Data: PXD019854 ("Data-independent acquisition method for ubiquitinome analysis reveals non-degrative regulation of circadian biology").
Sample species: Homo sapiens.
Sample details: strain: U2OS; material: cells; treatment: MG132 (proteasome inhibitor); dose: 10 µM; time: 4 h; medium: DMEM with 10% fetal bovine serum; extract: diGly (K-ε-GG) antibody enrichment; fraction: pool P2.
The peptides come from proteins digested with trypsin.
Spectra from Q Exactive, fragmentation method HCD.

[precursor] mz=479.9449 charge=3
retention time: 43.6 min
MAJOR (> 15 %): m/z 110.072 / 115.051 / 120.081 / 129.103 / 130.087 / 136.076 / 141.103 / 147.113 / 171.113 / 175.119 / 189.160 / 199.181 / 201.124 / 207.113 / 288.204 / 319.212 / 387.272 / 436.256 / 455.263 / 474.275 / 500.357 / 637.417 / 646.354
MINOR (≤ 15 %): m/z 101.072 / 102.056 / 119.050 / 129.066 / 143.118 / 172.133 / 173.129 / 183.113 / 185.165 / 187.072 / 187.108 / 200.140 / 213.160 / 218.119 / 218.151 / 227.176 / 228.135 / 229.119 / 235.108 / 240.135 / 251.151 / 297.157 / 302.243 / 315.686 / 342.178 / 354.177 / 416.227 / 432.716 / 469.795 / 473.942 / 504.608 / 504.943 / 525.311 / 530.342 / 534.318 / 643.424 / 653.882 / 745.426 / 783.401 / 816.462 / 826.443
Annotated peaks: 175.119 (y1) | 288.204 (y2) | 387.272 (y3) | 500.357 (y4) | 637.417 (y5) | 319.212 (y5++) | 469.795 (y8++) | 534.318 (y9++) | 525.311 (y9-H2O++) | 354.177 (b2-NH3) | 783.401 (b6-H2O) | 101.072 (a1) | 473.942 (precursor-H2O+++) | 474.275 (precursor-NH3+++) | 102.056 (imm(E)) | 110.072 (imm(H))
Peptide matches:
1. QK(+114.04)ESTLHLVLR (99%)
Mods: a diglycine remnant of ubiquitin on K2; Theoretical neutral mass: 1436.8100 Da; Bonds covered: 7 of 10; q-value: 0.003; Precursor neutral mass: 1436.813 Da; Termini: one end was not made by the enzyme